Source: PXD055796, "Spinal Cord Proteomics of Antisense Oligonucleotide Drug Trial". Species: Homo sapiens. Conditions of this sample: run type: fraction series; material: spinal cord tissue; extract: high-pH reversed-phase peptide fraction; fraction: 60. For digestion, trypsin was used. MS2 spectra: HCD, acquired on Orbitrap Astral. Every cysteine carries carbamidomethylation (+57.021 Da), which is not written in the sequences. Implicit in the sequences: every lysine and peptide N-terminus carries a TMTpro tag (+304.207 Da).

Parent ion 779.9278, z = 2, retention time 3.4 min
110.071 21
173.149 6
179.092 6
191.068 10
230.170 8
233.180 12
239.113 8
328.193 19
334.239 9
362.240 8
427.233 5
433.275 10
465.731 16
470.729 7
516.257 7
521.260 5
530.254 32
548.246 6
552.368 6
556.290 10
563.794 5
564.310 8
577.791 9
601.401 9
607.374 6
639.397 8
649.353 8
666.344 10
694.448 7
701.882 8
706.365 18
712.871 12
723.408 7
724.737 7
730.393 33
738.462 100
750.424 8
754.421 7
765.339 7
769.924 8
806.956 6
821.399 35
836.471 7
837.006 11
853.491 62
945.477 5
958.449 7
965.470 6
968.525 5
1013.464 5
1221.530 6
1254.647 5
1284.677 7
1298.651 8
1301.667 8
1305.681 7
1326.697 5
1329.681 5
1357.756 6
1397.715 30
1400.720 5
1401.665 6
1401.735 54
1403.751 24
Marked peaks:
110.07	imm. H
239.11	int. HT
334.24	a_1
362.24	b_1
433.28	b_2
470.73	b_7-18^2
521.26	b_8-18^2
530.25	b_8^2
563.79	y_10^2
577.79	b_9-18^2
601.40	y_5
706.37	b_5
712.87	b_11-17^2
738.46	y_6
821.40	b_6
836.47	y_7-17
853.49	y_7
958.45	b_7
968.53	y_8
Best candidate: GAGTDDHTLIRV - 99%
Calculated monoisotopic mass: 1557.8436 Da
Bonds covered: 7 of 11
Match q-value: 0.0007
Protein match: Annexin A5 (ANXA5, P08758)
Location: 261-272
Protein's organism: Homo sapiens
Precursor neutral mass: 1557.841 Da
Order not fixed by the main ion series: G3-T4, L9-V12